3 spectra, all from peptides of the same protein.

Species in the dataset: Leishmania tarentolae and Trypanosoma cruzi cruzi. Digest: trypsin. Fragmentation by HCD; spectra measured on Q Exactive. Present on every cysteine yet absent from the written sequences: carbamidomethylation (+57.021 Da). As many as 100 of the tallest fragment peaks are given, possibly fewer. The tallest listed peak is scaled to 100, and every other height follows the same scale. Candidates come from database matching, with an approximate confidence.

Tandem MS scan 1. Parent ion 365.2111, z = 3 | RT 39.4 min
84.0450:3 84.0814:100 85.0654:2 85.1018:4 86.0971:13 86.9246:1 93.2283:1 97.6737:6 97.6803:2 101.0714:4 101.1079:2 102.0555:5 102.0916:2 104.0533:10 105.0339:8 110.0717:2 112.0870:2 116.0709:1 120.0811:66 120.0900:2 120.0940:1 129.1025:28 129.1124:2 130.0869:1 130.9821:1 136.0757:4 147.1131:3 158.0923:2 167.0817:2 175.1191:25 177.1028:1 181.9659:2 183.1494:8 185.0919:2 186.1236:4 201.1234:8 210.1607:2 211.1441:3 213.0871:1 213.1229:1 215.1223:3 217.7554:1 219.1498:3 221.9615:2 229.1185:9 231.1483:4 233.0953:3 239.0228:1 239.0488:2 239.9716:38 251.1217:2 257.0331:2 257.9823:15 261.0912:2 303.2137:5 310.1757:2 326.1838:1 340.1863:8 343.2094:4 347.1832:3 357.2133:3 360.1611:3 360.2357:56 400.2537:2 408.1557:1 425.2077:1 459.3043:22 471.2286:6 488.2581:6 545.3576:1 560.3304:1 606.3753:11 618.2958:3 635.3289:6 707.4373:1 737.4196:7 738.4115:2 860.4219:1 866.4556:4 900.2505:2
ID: KVEMFVGKR
Reliability: 0.99
Alternatives: none
Peak assignments: 175.1191 y1, 303.2137 y2, 360.2357 y3, 459.3043 y4, 606.3753 y5, 737.4196 y6, 866.4556 y7, 357.2133 b3, 488.2581 b4, 635.3289 b5, 158.0923 y1-NH3, 343.2094 y3-NH3, 210.1607 b2-H2O, 211.1441 b2-NH3, 340.1863 b3-NH3, 471.2286 b4-NH3, 618.2958 b5-NH3, 101.1079 a1, 186.1236 int(GK), 201.1234 int(VE-CO), 229.1185 int(VE), 233.0953 int(EM-CO), 261.0912 int(EM), 360.1611 int(VEM), 84.0450 imm E-H2O, 84.0814 imm K-NH3, 102.0555 imm E, 104.0533 imm M, 112.0870 imm R-NH3, 120.0811 imm F, 129.1124 imm R

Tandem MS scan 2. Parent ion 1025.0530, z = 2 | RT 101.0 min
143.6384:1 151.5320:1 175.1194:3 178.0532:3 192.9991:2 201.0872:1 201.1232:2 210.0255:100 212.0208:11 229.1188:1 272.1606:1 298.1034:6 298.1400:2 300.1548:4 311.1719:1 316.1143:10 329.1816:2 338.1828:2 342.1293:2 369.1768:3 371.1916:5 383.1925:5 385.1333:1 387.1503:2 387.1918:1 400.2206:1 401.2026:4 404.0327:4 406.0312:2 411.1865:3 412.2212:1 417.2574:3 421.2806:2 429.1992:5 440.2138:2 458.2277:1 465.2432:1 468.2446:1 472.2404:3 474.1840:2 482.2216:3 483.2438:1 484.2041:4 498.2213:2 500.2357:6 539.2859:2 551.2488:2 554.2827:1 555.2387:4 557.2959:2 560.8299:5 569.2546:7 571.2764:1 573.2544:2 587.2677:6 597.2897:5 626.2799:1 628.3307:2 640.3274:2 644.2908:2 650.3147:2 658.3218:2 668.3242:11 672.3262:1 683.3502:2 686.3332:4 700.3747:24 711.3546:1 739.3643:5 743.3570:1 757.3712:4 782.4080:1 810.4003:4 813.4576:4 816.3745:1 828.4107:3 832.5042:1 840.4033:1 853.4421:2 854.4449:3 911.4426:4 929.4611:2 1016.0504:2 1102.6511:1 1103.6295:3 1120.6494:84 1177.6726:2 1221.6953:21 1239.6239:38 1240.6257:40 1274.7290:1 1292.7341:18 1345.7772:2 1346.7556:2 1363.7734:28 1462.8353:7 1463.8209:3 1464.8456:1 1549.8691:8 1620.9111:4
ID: EADIASVAATPPLLPGEKNR
Reliability: 0.99
Alternatives: none
Peak assignments: 175.1194 y1, 417.2574 y3, 700.3747 y6, 813.4576 y7, 1120.6494 y10, 560.8299 y10^2, 1221.6953 y11, 1292.7341 y12, 1363.7734 y13, 1462.8353 y14, 1549.8691 y15, 1620.9111 y16, 201.0872 b2, 316.1143 b3, 429.1992 b4, 500.2357 b5, 587.2677 b6, 686.3332 b7, 757.3712 b8, 828.4107 b9, 929.4611 b10, 683.3502 y6-NH3, 1103.6295 y10-NH3, 1274.7290 y12-H2O, 1346.7556 y13-NH3, 298.1034 b3-H2O, 411.1865 b4-H2O, 482.2216 b5-H2O, 569.2546 b6-H2O, 668.3242 b7-H2O, 739.3643 b8-H2O, 810.4003 b9-H2O, 911.4426 b10-H2O, 401.2026 a4, 472.2404 a5, 1016.0504 precursor-H2O^2, 201.1232 int(DI-CO), 229.1188 int(DI), 272.1606 int(IAS), 300.1548 int(ADI), 329.1816 int(ASVA), 371.1916 int(ADIA), 412.2212 int(PGEK), 421.2806 int(PPLL)

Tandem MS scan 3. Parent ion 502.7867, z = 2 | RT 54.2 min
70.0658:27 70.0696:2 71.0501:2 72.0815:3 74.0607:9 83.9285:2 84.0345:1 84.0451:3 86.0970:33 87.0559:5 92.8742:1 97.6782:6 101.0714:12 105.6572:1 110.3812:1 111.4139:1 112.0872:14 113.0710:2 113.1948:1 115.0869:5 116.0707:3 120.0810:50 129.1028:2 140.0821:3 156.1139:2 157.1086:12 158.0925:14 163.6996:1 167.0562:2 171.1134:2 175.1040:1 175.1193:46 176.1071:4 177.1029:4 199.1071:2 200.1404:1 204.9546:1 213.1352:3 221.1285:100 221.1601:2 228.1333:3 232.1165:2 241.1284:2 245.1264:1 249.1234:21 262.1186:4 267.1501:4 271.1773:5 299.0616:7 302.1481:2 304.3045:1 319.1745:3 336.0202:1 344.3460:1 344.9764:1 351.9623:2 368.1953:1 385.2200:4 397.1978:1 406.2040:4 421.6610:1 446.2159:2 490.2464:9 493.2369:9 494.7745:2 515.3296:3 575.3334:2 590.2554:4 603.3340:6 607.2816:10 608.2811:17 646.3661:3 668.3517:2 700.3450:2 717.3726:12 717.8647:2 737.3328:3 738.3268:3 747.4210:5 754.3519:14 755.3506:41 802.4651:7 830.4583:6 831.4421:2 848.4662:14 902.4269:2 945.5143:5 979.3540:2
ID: RTTMLNLR
Reliability: 0.99
Alternatives: none
Peak assignments: 175.1193 y1, 515.3296 y4, 646.3661 y5, 747.4210 y6, 848.4662 y7, 490.2464 b4, 603.3340 b5, 717.3726 b6, 830.4583 b7, 157.1086 y1-H2O, 158.0925 y1-NH3, 271.1773 y2-NH3, 385.2200 y3-NH3, 831.4421 y7-NH3, 241.1284 b2-NH3, 700.3450 b6-NH3, 575.3334 a5, 802.4651 a7, 74.0607 imm T, 86.0970 imm L/I, 87.0559 imm N, 112.0872 imm R-NH3
Likely interfering peptide: TFFNSSGSR, charge 2, m/z 501.74; its peaks: 249.1234 b2, 319.1745 y3, 406.2040 y4, 493.2369 y5, 607.2816 y6, 754.3519 y7

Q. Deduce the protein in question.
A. Treble clef zinc finger domain-containing protein (LtaPh_3431800, A0A640KTN6, Leishmania tarentolae).

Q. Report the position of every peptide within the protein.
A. KVEMFVGKR (80-88), EADIASVAATPPLLPGEKNR (181-200), RTTMLNLR (206-213).

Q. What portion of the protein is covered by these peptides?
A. 37 of 216 residues; coverage 17%.